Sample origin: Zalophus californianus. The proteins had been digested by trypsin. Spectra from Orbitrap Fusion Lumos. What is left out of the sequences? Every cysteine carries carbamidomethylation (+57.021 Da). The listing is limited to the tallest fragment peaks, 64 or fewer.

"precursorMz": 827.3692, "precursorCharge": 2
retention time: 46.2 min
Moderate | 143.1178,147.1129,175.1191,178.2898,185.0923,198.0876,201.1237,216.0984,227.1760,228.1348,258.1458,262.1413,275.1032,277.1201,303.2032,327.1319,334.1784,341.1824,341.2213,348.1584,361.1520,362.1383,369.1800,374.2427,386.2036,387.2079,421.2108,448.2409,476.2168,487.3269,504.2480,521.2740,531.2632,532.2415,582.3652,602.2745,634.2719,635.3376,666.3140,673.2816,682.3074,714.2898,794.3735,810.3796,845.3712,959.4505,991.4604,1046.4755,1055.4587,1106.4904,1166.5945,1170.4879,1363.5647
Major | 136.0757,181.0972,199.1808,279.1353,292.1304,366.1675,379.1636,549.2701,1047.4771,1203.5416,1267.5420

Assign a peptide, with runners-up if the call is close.
LLCPDNM(ox)QSMSVDK (0.90); or LLCPDNMQSM(ox)SVDK (0.10)
Positional isomers that this scan does not fully resolve.

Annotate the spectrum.
147.11 = y1; 262.14 = y2; 448.24 = y4; 666.31 = y6; 794.37 = y7; 1055.46 = y9; 1170.49 = y10; 1267.54 = y11; 634.27 = y11++; 714.29 = y12++; 227.18 = b2; 387.21 = b3; 991.46 = y9-CH4SO; 1106.49 = y10-CH4SO; 1203.54 = y11-CH4SO; 602.27 = y11-CH4SO++; 1363.56 = y12-CH4SO; 199.18 = a2

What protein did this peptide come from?
Serotransferrin (LOC113916747, A0A6J2CBT6), residues 249 to 262.

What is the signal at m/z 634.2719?
The signal at m/z 634.2719 corresponds to y11++, namely the last 11 residues (PDNMQSMSVDK), charge 2+.

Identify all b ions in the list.
b2 and b3.